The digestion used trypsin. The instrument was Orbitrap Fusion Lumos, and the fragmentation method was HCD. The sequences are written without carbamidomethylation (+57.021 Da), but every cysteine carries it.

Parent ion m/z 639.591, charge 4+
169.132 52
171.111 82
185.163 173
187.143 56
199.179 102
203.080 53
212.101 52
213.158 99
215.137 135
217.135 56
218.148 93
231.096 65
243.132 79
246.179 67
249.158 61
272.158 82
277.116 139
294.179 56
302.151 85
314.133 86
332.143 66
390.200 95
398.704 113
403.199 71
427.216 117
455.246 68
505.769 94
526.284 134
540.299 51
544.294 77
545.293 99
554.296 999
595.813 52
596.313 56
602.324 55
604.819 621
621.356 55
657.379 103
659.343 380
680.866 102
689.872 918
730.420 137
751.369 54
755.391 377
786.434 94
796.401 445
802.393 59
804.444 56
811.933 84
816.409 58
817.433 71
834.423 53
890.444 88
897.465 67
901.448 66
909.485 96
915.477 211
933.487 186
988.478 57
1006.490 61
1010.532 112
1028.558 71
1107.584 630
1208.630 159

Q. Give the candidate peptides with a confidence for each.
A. VLTETIFELMGITPTLHGGQAQAK
Probability: 0.99
Not ruled out: none

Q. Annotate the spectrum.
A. 218.148 [y(2)] | 602.324 [y(6)] | 659.343 [y(7)] | 796.401 [y(8)] | 398.704 [y(8)++] | 909.485 [y(9)] | 455.246 [y(9)++] | 1010.532 [y(10)] | 505.769 [y(10)++] | 1107.584 [y(11)] | 554.296 [y(11)++] | 1208.630 [y(12)] | 604.819 [y(12)++] | 689.872 [y(14)++] | 755.391 [y(15)++] | 811.933 [y(16)++] | 213.158 [b(2)] | 544.294 [b(5)] | 657.379 [b(6)] | 804.444 [b(7)] | 933.487 [b(8)] | 545.293 [y(11)-H2O++] | 595.813 [y(12)-H2O++] | 680.866 [y(14)-H2O++] | 526.284 [b(5)-H2O] | 786.434 [b(7)-H2O] | 915.477 [b(8)-H2O] | 1028.558 [b(9)-H2O] | 185.163 [a(2)] | 171.111 [int(GI)] | 187.143 [int(LT-CO)] | 215.137 [int(LT)] | 231.096 [int(TE)] | 243.132 [int(EL)] | 272.158 [int(GIT)] | 277.116 [int(FE)] | 302.151 [int(LMG)] | 314.133 [int(TET-H2O)] | 332.143 [int(TET)] | 390.200 [int(IFE)] | 403.199 [int(MGIT)] | 596.313 [y(12)-H2O++ M+1]

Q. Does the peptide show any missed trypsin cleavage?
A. No missed cleavages.